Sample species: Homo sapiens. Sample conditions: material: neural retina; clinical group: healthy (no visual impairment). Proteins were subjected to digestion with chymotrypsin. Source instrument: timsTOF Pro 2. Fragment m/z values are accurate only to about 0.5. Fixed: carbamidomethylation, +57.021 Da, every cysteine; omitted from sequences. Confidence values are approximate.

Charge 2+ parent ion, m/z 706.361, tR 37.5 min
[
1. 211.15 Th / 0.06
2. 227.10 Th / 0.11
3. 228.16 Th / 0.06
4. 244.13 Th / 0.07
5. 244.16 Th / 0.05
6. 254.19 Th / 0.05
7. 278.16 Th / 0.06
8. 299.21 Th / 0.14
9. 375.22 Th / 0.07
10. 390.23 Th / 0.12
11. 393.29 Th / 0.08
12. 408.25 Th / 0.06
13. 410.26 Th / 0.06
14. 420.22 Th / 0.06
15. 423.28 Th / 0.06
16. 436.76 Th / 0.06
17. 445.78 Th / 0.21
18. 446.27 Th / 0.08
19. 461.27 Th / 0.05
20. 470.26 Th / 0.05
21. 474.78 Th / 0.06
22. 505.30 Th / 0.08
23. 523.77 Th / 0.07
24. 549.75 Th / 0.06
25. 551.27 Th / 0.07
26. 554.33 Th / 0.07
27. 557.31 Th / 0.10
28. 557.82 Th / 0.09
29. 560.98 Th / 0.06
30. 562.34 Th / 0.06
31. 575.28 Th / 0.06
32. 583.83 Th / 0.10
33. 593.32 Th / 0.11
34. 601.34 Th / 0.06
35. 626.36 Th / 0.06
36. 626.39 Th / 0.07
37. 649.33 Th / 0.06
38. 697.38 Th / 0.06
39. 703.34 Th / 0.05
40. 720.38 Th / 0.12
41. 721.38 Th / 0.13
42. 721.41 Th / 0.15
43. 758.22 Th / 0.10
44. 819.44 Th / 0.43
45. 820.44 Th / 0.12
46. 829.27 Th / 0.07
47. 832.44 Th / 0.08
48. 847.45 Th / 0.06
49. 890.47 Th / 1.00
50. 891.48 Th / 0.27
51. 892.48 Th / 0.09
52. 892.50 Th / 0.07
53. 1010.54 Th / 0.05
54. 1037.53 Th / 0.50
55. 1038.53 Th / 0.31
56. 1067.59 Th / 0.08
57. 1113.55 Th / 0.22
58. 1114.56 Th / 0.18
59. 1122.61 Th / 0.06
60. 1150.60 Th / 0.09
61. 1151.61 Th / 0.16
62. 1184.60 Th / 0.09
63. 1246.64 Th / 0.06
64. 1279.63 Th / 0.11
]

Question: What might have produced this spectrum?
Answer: ARLTDYVAFLEN, probability 0.99

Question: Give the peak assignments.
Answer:
* 211.15 = b2-NH3
* 228.16 = b2
* 244.13 = y2-H2O
* 375.22 = y3
* 445.78 = b8(2+)
* 505.30 = y4-NH3
* 557.31 = b5
* 575.28 = y5-H2O
* 593.32 = y5
* 697.38 = precursor-H2O(2+)
* 703.34 = b6-NH3
* 720.38 = b6
* 819.44 = b7
* 820.44 = b7+i
* 890.47 = b8
* 891.48 = b8+i
* 1037.53 = b9
* 1038.53 = b9+i
* 1122.61 = a10
* 1150.60 = b10
* 1184.60 = y10
* 1279.63 = b11

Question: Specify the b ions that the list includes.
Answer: b2, b5, b6, b7, b8, b9, b10 and b11.

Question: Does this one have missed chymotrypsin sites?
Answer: Yes; the enzyme missed 4, after L3, Y6, F9 and L10.

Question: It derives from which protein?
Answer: COP9 signalosome complex subunit 8 (COPS8, Q99627), residues 198 to 209.